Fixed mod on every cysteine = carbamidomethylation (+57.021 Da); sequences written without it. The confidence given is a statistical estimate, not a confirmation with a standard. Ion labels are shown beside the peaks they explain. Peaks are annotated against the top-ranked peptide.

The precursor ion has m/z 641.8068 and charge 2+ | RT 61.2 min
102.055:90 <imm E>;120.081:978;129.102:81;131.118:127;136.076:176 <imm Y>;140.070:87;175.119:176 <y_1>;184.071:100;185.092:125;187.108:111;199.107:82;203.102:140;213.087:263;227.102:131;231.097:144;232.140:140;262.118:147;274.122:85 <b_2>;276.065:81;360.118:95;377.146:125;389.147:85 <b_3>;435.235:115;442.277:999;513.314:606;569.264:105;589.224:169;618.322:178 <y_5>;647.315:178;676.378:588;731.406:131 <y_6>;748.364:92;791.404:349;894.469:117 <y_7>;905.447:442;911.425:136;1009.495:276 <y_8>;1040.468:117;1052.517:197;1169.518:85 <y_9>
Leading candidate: ICDYLSQVER
Match confidence: almost certain, 99%
Mods: only the fixed ones; Calculated monoisotopic mass: 1281.6023 Da; Intensity explained: 17%; Protein: Coiled-coil protein (GL50803_0011867, A8BC51); Neutral mass: 1281.599 Da; Order taken from the database: S6-E9

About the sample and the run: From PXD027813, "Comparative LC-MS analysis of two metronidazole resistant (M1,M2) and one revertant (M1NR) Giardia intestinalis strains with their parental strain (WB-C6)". Sample organism: Giardia lamblia ATCC 50803. The digesting enzyme was trypsin. Run on Q Exactive Plus, fragmented with HCD.